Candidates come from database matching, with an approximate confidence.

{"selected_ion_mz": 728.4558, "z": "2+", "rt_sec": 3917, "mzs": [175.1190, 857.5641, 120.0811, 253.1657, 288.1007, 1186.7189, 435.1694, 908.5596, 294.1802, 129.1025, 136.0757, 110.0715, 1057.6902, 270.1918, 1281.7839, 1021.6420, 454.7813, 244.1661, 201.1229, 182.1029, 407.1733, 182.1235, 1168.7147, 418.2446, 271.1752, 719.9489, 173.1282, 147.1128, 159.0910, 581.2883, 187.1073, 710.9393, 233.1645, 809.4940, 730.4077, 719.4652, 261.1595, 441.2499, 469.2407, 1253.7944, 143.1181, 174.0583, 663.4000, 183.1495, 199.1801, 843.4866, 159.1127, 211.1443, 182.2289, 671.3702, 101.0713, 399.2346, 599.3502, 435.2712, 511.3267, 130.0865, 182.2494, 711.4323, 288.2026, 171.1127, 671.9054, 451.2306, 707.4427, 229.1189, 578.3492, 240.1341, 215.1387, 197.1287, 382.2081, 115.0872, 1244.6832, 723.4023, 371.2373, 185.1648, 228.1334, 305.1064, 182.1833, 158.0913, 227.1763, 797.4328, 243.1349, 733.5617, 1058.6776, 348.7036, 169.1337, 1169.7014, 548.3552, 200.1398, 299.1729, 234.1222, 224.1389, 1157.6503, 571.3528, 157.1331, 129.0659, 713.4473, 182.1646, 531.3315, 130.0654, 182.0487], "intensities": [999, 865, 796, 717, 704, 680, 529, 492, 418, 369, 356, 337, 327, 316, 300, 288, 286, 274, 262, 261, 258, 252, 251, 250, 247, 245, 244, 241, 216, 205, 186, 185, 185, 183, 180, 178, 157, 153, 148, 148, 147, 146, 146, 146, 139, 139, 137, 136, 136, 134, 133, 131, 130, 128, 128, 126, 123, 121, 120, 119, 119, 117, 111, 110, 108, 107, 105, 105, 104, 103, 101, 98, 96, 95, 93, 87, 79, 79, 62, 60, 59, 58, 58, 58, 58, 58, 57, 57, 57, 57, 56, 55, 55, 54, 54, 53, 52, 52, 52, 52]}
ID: LRESLPLVIFLR
Match probability: 99%
Mods: none
Formula: C69H118N18O16
Monoisotopic mass: 1454.8973 Da
Precursor error: -0.2 ppm
Explained intensity: 52%
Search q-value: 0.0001
From protein: 40S ribosomal protein S4 (PSYICH_LOCUS8895, A0A9P0CVN0)
Protein positions: 38-49
Observed mass: 1454.897 Da
Stretches of unproven order: S4-L5
Fragment ions: 120.0811 -> immonium F | 158.0913 -> y(1)-NH3 | 173.1282 -> internal-SL-CO | 175.1190 -> y(1) | 183.1495 -> internal-LP-CO | 201.1229 -> internal-SL | 211.1443 -> internal-LP | 233.1645 -> internal-IF-CO | 253.1657 -> b(2)-NH3 | 261.1595 -> internal-IF | 270.1918 -> b(2) | 271.1752 -> y(2)-NH3 | 288.2026 -> y(2) | 348.7036 -> b(6)^2 | 371.2373 -> a(3) | 382.2081 -> b(3)-NH3 | 399.2346 -> b(3) | 418.2446 -> y(3)-NH3 | 435.2712 -> y(3) | 454.7813 -> b(8)^2 | 469.2407 -> b(4)-NH3 | 511.3267 -> b(9)^2 | 531.3315 -> y(4)-NH3 | 548.3552 -> y(4) | 571.3528 -> a(5) | 599.3502 -> b(5) | 663.4000 -> y(11)-NH3^2 | 671.9054 -> y(11)^2 | 719.9489 -> parent-NH3^2 | 809.4940 -> b(7) | 857.5641 -> y(7) | 908.5596 -> b(8) | 1021.6420 -> b(9) | 1057.6902 -> y(9) | 1168.7147 -> b(10) | 1169.7014 -> y(10)-NH3 | 1186.7189 -> y(10) | 1253.7944 -> a(11) | 1281.7839 -> b(11)

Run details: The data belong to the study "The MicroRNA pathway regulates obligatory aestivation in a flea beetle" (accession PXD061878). The sample material stems from Psylliodes chrysocephalus. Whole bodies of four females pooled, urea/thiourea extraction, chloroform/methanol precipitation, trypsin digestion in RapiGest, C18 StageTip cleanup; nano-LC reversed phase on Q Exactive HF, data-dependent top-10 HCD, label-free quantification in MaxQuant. Digestion enzyme: trypsin. Method used for fragmentation: HCD.